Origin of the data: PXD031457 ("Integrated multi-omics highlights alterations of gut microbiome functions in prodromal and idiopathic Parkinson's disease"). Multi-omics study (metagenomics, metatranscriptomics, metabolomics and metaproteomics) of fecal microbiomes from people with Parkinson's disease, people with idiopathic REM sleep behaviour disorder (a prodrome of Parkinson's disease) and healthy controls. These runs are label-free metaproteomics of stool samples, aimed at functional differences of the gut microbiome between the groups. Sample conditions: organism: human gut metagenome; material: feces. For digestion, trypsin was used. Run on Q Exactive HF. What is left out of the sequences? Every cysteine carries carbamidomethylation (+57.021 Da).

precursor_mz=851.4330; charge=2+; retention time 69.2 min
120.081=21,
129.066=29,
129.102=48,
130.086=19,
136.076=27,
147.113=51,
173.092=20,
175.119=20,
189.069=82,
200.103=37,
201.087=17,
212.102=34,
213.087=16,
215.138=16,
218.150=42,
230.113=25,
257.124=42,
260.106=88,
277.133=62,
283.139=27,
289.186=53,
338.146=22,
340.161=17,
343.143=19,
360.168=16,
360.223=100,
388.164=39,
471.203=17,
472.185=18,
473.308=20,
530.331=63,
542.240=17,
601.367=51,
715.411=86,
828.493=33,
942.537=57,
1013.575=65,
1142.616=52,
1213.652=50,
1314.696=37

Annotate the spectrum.
internal GA	129.066
y1-18	129.102
y1-17	130.086
y1	147.113
internal TA	173.092
b2	189.069
internal AQ	200.103
internal AE	201.087
internal QT-18	212.102
y2	218.150
internal QT	230.113
internal GAQ	257.124
b3	260.106
y3	289.186
a4	360.168
y4	360.223
b4	388.164
b5-18	471.203
b5-17	472.185
y5	473.308
y6	530.331
b6-18	542.240
y7	601.367
y8	715.411
y9	828.493
y10	942.537
y11	1013.575
y12	1142.616
y13	1213.652
y14	1314.696

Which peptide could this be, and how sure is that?
MGAQTAEANINAGIAAAK
Confidence: 99%
Could also be: none

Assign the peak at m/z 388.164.
The peak at m/z 388.164 is the ion b4, which here means the first 4 residues (MGAQ), charge 1+.